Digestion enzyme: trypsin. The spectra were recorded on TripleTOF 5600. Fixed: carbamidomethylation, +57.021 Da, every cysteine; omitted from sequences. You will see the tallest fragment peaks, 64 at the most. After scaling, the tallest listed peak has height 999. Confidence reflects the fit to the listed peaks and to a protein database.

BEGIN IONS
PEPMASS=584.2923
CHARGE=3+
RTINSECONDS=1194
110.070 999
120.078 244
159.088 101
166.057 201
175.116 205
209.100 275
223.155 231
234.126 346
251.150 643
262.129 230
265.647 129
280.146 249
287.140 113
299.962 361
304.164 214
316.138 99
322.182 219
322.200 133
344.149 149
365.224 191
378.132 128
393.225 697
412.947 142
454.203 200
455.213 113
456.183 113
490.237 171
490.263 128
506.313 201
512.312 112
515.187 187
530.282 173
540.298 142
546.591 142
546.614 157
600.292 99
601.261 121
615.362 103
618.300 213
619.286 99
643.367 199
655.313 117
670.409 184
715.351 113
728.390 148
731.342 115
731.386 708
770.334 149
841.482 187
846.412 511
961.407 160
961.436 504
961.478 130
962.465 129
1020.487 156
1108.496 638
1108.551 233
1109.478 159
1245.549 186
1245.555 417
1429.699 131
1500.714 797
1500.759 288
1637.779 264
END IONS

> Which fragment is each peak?
175.116,y1 +R
304.164,y2 +E
490.237,y3 +W
618.300,y4 +Q
731.386,y5 +L
846.412,y6 +D
961.436,y7 +D
1108.496,y8 +F
1245.555,y9 +H
1429.699,y11 +AI
715.351,y11++
1500.714,y12 +A
1637.779,y13 +H
546.591,y13+++
251.150,b2 +IH
322.182,b3 +A
393.225,b4 +A
506.313,b5 +I
643.367,b6 +H
1020.487,b9 +FDD
287.140,y2-NH3
600.292,y4-H2O
601.261,y4-NH3
223.155,a2
365.224,a4
209.100,internal-HA
344.149,internal-DDL
378.132,internal-FDD
515.187,internal-HFDD
110.070,imm H
120.078,imm F

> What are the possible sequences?
IHAAIHFDDLQWER
How sure: 0.99